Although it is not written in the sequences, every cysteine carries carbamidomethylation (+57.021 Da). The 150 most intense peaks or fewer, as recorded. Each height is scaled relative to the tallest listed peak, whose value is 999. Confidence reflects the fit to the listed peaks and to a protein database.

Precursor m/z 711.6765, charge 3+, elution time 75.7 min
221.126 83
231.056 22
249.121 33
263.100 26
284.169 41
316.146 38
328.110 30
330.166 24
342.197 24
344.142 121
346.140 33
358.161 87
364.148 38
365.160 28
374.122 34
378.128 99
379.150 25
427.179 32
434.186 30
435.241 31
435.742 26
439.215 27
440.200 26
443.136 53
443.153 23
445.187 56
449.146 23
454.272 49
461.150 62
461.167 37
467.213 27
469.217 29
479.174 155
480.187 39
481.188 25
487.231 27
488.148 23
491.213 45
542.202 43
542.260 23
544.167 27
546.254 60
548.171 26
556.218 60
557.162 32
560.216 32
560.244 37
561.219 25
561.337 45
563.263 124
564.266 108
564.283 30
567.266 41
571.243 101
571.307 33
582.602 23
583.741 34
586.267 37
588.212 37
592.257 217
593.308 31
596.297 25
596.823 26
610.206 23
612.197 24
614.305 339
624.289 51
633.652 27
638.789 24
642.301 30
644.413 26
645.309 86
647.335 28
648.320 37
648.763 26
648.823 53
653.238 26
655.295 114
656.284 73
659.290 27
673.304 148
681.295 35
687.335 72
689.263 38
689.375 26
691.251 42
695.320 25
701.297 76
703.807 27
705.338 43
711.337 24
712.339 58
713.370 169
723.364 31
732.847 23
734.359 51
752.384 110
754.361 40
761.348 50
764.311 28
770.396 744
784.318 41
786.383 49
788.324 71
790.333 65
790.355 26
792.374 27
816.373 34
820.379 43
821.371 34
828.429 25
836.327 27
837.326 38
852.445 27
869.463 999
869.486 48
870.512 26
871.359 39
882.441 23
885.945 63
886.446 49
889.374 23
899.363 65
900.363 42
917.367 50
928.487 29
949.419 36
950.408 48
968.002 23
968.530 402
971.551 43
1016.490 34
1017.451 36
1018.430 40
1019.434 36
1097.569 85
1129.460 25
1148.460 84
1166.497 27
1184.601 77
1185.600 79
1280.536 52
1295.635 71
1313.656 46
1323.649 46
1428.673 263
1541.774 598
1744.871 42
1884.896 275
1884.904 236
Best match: TFDDIIDESEVVGVCGLHK, confident, 99%
Modified residues: only the fixed ones | Formula: C92H145N23O33S | Monoisotopic mass: 2132.0096 Da | Error: -0.9 ppm | Intensity explained: 56% | Backbone bonds with an ion: 16 of 18 | Stretches of unproven order: G16-L17, H18-K19
Peak labels: 221.126 (a2), 249.121 (b2), 263.100 (int. FD), 284.169 (y2), 344.142 (int. DDI), 346.140 (b3-H2O), 358.161 (int. IDE), 364.148 (b3), 378.128 (int. FDD), 435.241 (y8²⁺), 435.742 (y8²⁺ iso1), 454.272 (y4), 461.150 (int. DESE), 461.167 (b4-H2O), 479.174 (b4), 491.213 (int. FDDI), 564.266 (a5), 592.257 (b5), 614.305 (y5), 648.320 (y12-H2O²⁺), 648.823 (y12-NH3²⁺), 687.335 (b6-H2O), 705.338 (b6), 713.370 (y6), 770.396 (y7), 792.374 (a7), 820.379 (b7), 852.445 (y8-NH3), 869.463 (y8), 949.419 (b8), 968.530 (y9), 1016.490 (y18²⁺), 1018.430 (b9-H2O), 1019.434 (b9-H2O iso1), 1097.569 (y10), 1184.601 (y11), 1185.600 (y11 iso1), 1295.635 (y12-H2O), 1313.656 (y12), 1428.673 (y13), 1541.774 (y14), 1884.904 (y17)

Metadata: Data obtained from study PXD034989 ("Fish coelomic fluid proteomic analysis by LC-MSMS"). Cleavage enzyme: trypsin. The data come from timsTOF Pro.